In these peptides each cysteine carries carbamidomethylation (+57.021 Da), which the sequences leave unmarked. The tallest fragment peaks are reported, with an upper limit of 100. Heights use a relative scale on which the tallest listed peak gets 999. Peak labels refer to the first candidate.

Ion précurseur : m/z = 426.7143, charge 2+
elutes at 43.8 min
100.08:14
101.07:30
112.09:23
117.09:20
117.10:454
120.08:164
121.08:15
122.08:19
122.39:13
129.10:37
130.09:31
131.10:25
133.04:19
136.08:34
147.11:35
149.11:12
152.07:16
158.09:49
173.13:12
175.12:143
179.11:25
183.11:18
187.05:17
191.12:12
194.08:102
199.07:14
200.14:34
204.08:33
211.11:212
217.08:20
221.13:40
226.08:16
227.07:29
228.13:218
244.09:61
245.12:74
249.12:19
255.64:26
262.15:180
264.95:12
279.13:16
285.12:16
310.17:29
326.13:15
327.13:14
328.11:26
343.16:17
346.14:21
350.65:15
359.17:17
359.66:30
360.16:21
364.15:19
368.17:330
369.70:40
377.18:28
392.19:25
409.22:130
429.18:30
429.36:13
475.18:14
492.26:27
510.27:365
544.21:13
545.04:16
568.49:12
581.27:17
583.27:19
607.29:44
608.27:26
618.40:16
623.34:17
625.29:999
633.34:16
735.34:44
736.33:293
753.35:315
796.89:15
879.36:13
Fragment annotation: 175.12 = y1 +R | 262.15 = y2 +S | 409.22 = y3 +F | 510.27 = y4 +T | 255.64 = y4++ | 625.29 = y5 +D | 753.35 = y6 +Q | 377.18 = y6++ | 228.13 = b2 +VQ | 343.16 = b3 +D | 158.09 = y1-NH3 | 245.12 = y2-NH3 | 392.19 = y3-NH3 | 492.26 = y4-H2O | 607.29 = y5-H2O | 608.27 = y5-NH3 | 735.34 = y6-H2O | 736.33 = y6-NH3 | 368.17 = y6-H2O++ | 211.11 = b2-NH3 | 326.13 = b3-NH3 | 200.14 = a2 | 199.07 = DT-H2O internal | 217.08 = DT internal | 221.13 = TF-CO internal | 244.09 = QD internal | 249.12 = TF internal | 346.14 = DTF-H2O internal | 364.15 = DTF internal | 101.07 = Imm-Q | 112.09 = Imm-R-NH3 | 120.08 = Imm-F
First choice: VQDTFSR (99%)
Modified residues: none
Monoisotopic mass: 851.4137 Da
Error: +0.4 ppm
Bond coverage: 6 of 6
Precursor neutral mass: 851.414 Da
Order not fixed by the main ion series: none

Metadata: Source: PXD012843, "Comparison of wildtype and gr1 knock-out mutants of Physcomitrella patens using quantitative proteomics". The sample under study is from Physcomitrium patens. 15N metabolic labelling of protonema, mill homogenisation, SDS extraction, FASP tryptic digestion; nanoLC C18 50 cm gradient on Q Exactive Plus, positive mode, top-12 HCD data-dependent acquisition. Experimental condition: material: protonema; treatment: high light; time: 1 h; mixed genotypes: wild type background (plastid roGFP2 sensor line) and gr1 knockout. For digestion, trypsin was used. Ion dissociation was performed by HCD.